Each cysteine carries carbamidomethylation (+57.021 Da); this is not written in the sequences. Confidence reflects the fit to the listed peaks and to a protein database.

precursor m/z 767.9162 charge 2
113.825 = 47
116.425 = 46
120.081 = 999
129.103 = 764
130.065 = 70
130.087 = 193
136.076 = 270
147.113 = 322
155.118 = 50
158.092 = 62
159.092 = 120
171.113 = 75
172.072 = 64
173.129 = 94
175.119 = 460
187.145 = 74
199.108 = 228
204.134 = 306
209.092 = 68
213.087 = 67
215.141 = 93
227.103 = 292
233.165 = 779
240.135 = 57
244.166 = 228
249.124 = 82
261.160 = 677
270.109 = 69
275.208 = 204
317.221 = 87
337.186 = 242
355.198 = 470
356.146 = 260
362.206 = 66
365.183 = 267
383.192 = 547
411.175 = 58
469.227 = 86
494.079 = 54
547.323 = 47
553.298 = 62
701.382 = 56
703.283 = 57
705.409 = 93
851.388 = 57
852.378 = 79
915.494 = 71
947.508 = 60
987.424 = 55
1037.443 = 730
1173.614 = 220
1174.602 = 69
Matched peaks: 147.11 y1 +K, 204.13 y2 +G, 317.22 y3 +L, 547.32 y5 +MV, 705.41 y7 +SA, 947.51 y9 +EI, 1173.61 y11 +PE, 261.16 b2 +IF, 362.21 b3 +T, 129.10 y1-18, 130.09 y1-17, 233.17 a2, 356.15 int PEE, 469.23 int PEEI, 120.08 immonium F
Assignment: IFTPEEISAMVLGK, probability 99%
PTMs: none | Monoisotopic mass: 1533.8113 Da | Precursor mass error: +4.3 ppm | Matched intensity: 47% | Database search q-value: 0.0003 | Taxon: Sordaria macrospora | Stretches of unproven order: I1-F2, P4-E5, E6-I7, S8-A9, M10-V11

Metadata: Origin (species): Sordaria macrospora. Sample details: material: mycelium, biotin affinity-enriched proteins; medium: Biomalt maize medium. The protease here was trypsin. Instrument for these spectra: Q Exactive HF. The peak lists were processed by MaxQuant, which moves fragments of known charge to their 1+ m/z.